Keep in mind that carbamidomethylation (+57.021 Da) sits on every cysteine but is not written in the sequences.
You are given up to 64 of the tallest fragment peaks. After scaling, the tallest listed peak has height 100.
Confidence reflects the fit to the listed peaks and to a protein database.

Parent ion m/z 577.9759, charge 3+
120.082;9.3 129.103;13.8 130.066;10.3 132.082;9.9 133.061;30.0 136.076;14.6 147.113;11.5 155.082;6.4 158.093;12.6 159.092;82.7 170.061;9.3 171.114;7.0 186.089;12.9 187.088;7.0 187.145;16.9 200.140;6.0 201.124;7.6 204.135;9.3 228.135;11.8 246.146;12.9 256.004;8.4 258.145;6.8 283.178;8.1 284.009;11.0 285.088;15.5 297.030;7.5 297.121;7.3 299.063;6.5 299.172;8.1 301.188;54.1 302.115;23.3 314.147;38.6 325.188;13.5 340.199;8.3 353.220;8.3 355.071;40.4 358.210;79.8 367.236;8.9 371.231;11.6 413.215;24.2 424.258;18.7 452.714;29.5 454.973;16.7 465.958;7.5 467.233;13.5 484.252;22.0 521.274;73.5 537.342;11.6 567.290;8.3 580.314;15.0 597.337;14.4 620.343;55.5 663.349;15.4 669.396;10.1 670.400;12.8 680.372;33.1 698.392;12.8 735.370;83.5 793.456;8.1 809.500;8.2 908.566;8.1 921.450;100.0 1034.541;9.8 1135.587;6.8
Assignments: y1 (147.113), y2 (204.135), y3 (301.188), y4 (358.210), y5 (521.274), y6 (620.343), y7 (735.370), y8 (921.450), y9 (1034.541), y10 (1135.587), b2 (186.089), b3 (314.147), b4 (413.215), b5 (484.252), b6 (597.337), b7 (698.392), y1-H2O (129.103), y3-H2O (283.178), y4-H2O (340.199), y8-NH3(2+) (452.714), b3-NH3 (297.121), b6-NH3 (580.314), b7-H2O (680.372), b8-H2O (793.456), a2 (158.093), GP internal (155.082), VA internal (171.114), QV-CO internal (200.140), QV internal (228.135), AQV internal (299.172), WD internal (302.115), Y immonium (136.076), W immonium (159.092)
First choice: NAQVALTIWDVYGPGK (99%)
Modifications: none
Elemental formula: C80H122N20O23
Calculated mass: 1730.8992 Da
Matched intensity: 70%
Bond coverage: 14 of 15

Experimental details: The sample was sourced from Homo sapiens. The protein sample was treated with trypsin for digestion. These are HCD spectra.